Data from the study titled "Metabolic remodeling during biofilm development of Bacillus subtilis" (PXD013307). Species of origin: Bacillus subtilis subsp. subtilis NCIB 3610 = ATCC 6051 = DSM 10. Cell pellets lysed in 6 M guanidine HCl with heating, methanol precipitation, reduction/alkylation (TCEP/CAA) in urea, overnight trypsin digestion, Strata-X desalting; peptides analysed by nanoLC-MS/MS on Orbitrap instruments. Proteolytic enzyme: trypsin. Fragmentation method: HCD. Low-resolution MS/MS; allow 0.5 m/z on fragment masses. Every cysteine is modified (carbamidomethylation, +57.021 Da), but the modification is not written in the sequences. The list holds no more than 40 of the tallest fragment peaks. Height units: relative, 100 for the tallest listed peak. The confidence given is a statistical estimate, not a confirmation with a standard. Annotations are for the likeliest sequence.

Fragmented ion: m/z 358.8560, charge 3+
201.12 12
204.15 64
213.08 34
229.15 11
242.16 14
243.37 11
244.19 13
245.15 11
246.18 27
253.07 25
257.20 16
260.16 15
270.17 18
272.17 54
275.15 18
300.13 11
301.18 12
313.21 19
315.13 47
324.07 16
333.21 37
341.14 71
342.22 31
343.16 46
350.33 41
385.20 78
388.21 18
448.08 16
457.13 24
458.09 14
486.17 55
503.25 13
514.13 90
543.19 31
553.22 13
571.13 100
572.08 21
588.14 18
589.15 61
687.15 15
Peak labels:
| m/z | ion |
|---|---|
| 275.15 | y2 |
| 388.21 | y3 |
| 503.25 | y4 |
| 272.17 | b2 |
| 343.16 | b3 |
| 457.13 | b4 |
| 229.15 | b4++ |
| 687.15 | b6 |
| 315.13 | a3 |
First choice: RDANDDLKK
Est. probability: 99%
Molecular formula: C43H75N15O17
Precursor mass error: -0.3 ppm
Explained intensity: 20%
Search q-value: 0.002
Precursor neutral mass: 1073.546 Da